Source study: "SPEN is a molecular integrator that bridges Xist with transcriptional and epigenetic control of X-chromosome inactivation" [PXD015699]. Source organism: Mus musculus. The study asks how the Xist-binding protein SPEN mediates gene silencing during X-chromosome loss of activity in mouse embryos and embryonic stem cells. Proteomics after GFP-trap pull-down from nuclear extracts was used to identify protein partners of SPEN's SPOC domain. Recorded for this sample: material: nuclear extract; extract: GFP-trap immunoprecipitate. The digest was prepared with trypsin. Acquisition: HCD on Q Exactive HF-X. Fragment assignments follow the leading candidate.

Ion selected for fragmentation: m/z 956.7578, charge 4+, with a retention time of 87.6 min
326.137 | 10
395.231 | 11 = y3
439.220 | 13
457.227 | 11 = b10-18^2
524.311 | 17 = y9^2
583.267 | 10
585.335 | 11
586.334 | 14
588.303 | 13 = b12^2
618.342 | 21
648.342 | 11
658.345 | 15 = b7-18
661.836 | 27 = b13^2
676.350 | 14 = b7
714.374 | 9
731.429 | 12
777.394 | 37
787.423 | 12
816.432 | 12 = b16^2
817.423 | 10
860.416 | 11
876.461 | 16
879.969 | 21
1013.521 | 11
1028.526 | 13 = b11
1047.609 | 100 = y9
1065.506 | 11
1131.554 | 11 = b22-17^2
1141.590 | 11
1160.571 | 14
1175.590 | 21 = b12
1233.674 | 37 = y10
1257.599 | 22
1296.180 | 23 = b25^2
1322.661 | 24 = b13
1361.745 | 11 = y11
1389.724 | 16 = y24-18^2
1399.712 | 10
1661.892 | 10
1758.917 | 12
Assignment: AGQGPKHPTGPFFPVLSKDESTALQWPSELLIFTK
Probability correct: 90%
Next best: -
Modified residues: none; Calculated monoisotopic mass: 3822.9985 Da; Protein: G patch domain-containing protein 8 (Gpatch8, A2A6A1); Precursor neutral mass: 3823.002 Da